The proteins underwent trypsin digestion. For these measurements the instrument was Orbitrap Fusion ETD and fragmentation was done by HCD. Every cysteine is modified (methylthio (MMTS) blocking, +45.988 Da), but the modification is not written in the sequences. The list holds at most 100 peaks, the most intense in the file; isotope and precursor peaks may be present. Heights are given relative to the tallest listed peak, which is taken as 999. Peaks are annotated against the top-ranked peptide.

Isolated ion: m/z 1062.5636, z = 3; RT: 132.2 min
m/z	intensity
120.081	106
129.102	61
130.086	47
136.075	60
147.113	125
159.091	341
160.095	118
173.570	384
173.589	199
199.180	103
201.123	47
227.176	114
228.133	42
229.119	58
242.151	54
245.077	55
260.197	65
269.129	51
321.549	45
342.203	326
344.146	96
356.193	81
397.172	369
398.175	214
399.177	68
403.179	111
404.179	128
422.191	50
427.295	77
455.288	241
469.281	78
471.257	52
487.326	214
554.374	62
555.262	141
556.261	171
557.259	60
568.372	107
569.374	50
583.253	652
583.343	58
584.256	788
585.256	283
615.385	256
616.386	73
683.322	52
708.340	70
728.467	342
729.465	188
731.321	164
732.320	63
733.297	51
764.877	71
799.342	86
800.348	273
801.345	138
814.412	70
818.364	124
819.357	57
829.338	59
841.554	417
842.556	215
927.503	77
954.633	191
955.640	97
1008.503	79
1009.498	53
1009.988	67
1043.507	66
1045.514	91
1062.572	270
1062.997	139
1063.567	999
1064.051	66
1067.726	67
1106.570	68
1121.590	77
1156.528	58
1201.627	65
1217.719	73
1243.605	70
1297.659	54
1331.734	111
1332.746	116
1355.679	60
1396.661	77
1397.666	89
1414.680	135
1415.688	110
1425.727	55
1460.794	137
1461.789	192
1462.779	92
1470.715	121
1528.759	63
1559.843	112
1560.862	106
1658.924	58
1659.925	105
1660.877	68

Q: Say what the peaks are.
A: 129.102 y1-H2O+, 130.086 y1-NH3+, 147.113 y1+, 199.180 a2+, 227.176 b2+, 228.133 int. GGI, 260.197 y2+, 342.203 b3+, 344.146 int. VED, 356.193 int. LQN, 427.295 a4+, 455.288 b4+, 469.281 int. LLQN, 487.326 y4+, 568.372 b5+, 569.374 b5+ isotope, 615.385 y5+, 616.386 y5+ isotope, 728.467 y6+, 729.465 y6+ isotope, 841.554 y7+, 842.556 y7+ isotope, 927.503 b8+, 954.633 y8+, 955.640 y8+ isotope, 1067.726 y9+, 1121.590 y21-NH3++, 1331.734 y11+, 1332.746 y11+ isotope, 1396.661 b14-H2O+, 1397.666 b14-NH3+, 1414.680 b14+, 1415.688 b14+ isotope, 1460.794 y12+, 1461.789 y12+ isotope, 1559.843 y13+, 1658.924 y14+, 1659.925 y14+ isotope

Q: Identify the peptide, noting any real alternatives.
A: LLDIITEEGNSDGGIVVEDCLILLQNLLK [secure]

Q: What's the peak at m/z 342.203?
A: You are looking at b3+ at m/z 342.203, which corresponds to the first 3 residues (LLD), charge 1+.

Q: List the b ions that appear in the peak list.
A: b2, b3, b4, b5, b8 and b14.

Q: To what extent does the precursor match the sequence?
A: Compared with the calculated m/z (1062.5610), the error amounts to +2.5 ppm.

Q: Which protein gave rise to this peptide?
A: General vesicular transport factor p115 (Uso1, Q9Z1Z0), residues 213 to 241.